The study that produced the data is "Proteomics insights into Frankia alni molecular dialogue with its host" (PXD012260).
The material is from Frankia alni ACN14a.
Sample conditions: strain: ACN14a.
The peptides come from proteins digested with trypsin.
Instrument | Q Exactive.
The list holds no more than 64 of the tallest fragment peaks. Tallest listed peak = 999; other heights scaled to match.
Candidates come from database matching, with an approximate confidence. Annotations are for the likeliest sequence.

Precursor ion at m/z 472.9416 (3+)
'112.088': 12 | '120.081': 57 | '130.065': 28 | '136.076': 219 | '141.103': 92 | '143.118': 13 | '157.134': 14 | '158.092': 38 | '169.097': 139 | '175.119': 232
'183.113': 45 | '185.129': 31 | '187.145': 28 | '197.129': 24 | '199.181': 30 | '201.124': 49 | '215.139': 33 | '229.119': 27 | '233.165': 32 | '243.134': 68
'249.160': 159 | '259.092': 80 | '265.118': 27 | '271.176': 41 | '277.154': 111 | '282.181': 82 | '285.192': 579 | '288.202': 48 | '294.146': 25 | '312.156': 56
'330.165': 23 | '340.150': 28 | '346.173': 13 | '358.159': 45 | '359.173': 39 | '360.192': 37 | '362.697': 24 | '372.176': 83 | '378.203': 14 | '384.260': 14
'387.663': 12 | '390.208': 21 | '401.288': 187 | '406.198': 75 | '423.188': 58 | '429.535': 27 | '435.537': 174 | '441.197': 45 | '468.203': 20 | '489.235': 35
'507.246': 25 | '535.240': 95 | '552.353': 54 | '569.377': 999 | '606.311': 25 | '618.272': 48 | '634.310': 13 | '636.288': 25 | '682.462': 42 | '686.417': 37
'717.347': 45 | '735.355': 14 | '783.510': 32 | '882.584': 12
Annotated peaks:
| m/z | ion |
|---|---|
| 569.377 | y5 |
| 285.192 | y5^2+ |
| 175.119 | y1 |
| 136.076 | Y immonium |
| 401.288 | y3 |
| 249.160 | a2 |
| 169.097 | int(PA) |
| 277.154 | b2 |
| 535.240 | b4 |
| 141.103 | int(PA-CO) |
| 372.176 | int(LEE) |
| 282.181 | int(LPA) |
| 259.092 | int(EE) |
| 406.198 | b3 |
| 243.134 | int(LE) |
| 312.156 | int(EVT-H2O) |
| 552.353 | y5-NH3 |
| 201.124 | int(VT) |
| 288.202 | y2 |
| 717.347 | b6-H2O |
| 358.159 | int(EEV) |
| 183.113 | int(VT-H2O) |
| 682.462 | y6 |
| 271.176 | y2-NH3 |
| 158.092 | y1-NH3 |
| 215.139 | int(TL) |
| 783.510 | y7 |
| 185.129 | int(AL) |
| 187.145 | int(TL-CO) |
| 340.150 | int(EEV-H2O) |
| 229.119 | int(EV) |
| 507.246 | a4 |
| 606.311 | a5 |
| 197.129 | int(TL-H2O) |
| 330.165 | int(EVT) |
| 735.355 | b6 |
| 378.203 | a3 |
| 384.260 | y3-NH3 |
| 157.134 | int(AL-CO) |
| 634.310 | b5 |
| 882.584 | y8 |
| 112.088 | R-NH3 immonium |
Likeliest peptide: YLEEVTLPALLR - confident
Modifications: none; Cleavages seen: 9 of 11; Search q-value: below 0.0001; Source protein: N5,N10-methylenetetrahydromethanopterin reductase-related protein (FRAAL4774, Q0RGH2); Position in protein: 189-200